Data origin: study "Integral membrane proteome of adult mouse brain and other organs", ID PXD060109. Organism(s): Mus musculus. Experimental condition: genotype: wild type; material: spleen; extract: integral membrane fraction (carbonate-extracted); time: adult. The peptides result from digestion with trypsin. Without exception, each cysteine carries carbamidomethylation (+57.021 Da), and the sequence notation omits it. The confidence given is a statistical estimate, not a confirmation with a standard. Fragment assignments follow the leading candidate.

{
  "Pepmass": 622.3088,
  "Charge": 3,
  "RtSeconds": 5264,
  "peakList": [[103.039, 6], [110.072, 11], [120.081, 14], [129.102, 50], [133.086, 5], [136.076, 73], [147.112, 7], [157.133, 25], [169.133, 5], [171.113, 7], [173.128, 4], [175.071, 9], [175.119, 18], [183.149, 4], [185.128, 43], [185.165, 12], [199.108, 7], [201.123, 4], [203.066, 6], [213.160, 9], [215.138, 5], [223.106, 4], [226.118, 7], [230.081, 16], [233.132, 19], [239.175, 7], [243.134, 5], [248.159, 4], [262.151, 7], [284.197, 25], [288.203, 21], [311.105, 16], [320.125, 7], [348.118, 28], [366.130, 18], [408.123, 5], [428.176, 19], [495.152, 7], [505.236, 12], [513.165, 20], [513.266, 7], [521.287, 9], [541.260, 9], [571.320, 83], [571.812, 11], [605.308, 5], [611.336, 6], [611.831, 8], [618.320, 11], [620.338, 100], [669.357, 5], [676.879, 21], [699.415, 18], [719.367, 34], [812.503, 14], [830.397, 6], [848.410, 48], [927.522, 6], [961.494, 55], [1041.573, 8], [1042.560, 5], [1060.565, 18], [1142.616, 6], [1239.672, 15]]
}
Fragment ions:
175.119	y1 +R
288.203	y2 +L
571.320	y5 +PGE
699.415	y6 +K
812.503	y7 +L
927.522	y8 +D
1041.573	y9 +N
521.287	y9++
1142.616	y10 +T
571.812	y10++
1239.672	y11 +P
620.338	y11++
676.879	y12++ +I
203.066	b2 +DS
366.130	b3 +Y
513.165	b4 +M(+15.99)
611.336	y11-H2O++
348.118	b3-H2O
495.152	b4-H2O
175.071	a2
171.113	int(PT-CO)
199.108	int(PT)
215.138	int(EL-CO)
243.134	int(EL)
311.105	int(YM(+15.99))
428.176	int(PTND)
541.260	int(PTNDL)
669.357	int(PTNDLK)
136.076	Imm-Y
Matches: {"DSYM(+15.99)IPTNDLKPGELR": "99%"}
Modifications: oxidation on M4
Formula: C80H129N21O28S
Calculated mass: 1863.9037 Da
Precursor error: +0.5 ppm
Intensity explained: 53%
Cleavages seen: 12 of 15
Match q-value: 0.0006
Termini: one end was not made by the enzyme